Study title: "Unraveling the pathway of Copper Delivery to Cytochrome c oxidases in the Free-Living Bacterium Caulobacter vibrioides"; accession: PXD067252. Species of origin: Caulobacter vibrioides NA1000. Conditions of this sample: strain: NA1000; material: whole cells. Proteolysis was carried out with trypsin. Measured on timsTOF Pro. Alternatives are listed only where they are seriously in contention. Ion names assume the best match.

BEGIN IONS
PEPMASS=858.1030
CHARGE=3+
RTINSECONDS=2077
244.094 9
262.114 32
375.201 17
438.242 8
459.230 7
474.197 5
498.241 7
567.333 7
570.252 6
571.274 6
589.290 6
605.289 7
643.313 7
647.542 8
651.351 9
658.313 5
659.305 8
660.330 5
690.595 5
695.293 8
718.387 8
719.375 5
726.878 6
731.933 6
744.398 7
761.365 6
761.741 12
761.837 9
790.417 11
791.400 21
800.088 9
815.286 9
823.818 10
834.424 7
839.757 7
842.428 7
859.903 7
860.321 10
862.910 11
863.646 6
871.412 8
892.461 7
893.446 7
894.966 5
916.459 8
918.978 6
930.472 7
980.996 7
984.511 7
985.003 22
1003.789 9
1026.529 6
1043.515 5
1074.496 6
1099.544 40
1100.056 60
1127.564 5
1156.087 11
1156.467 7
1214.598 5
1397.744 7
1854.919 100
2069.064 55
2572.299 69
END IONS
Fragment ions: 262.114: b2, 375.201: b3, 567.333: y5, 605.289: b5, 718.387: b6, 726.878: y13++, 791.400: y14++, 892.461: y16++, 984.511: y18++, 1026.529: y19-NH3++, 1099.544: y20++, 1100.056: y20++ 13C, 1156.087: y21++, 1854.919: y17, 2069.064: y19, 2572.299: precursor
Matches:
1. FNIETLATTEGPHESLQHHAAIR	strong
PTMs: none
Calculated mass: 2571.2830 Da
Mass error: +1.6 ppm
Bonds covered: 9 of 22
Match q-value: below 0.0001
Protein match: Uronate isomerase (uxaC, B8H5V4)
Order not fixed by the main ion series: F1-N2, G11-H18, H19-R23